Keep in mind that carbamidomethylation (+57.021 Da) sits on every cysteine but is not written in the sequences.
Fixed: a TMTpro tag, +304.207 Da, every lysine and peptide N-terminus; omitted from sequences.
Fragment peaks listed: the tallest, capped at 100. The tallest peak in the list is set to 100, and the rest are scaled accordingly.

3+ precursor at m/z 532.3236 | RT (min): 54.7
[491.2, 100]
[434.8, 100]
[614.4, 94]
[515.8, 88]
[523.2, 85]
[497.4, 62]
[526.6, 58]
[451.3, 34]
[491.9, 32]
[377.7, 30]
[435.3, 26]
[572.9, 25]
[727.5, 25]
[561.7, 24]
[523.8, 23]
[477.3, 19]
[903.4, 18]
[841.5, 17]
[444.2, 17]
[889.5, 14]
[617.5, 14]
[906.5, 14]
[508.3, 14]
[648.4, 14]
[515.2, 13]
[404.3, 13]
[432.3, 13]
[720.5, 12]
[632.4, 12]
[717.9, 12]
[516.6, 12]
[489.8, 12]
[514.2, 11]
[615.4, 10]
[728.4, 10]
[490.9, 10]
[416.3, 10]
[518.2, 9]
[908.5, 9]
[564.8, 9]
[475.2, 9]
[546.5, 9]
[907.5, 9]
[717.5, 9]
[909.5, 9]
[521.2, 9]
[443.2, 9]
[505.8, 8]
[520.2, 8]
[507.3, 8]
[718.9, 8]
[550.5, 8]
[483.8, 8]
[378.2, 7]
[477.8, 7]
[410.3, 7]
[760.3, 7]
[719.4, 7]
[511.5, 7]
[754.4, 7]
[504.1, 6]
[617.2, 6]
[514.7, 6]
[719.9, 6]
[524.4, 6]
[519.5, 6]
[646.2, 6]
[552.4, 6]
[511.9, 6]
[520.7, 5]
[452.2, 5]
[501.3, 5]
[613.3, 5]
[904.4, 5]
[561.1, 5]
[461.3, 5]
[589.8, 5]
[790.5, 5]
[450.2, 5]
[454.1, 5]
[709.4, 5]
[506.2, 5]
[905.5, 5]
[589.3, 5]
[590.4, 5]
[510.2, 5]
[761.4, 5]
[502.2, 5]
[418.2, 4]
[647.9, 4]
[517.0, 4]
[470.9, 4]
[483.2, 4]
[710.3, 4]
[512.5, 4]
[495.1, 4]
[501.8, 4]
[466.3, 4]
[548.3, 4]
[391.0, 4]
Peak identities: y1 451.3; y2 614.4; y3 727.5; y4 841.5; y5²⁺ 489.8; b5 754.4; b5²⁺ 377.7; b6²⁺ 434.8; b7²⁺ 491.2; b8²⁺ 572.9; y8²⁺ or b4 617.5; precursor-H2O³⁺ 526.6; y1 isotope 452.2; y2 isotope 615.4; y3 isotope 728.4
Assignment: GAIAHNIYK - high, 95%
Elemental formula: C61[13C]14H121N15[15N]4O18 | Monoisotopic mass: 1593.9488 Da | Error: +0.1 ppm | Matched intensity: 37% | Backbone bonds with an ion: 5 of 8 | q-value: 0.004 | Protein's organism: Streptomyces formicae | Stretches of unproven order: G1-A4

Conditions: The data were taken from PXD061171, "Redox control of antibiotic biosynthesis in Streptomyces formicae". Sampled organism(s): Streptomyces formicae. Conditions of this sample: material: whole-cell biomass; medium: SFM agar; time: 5 days growth. Proteolysis: trypsin. These are CID spectra acquired on Orbitrap Eclipse. The fragment scans are low resolution (about ±0.5 m/z).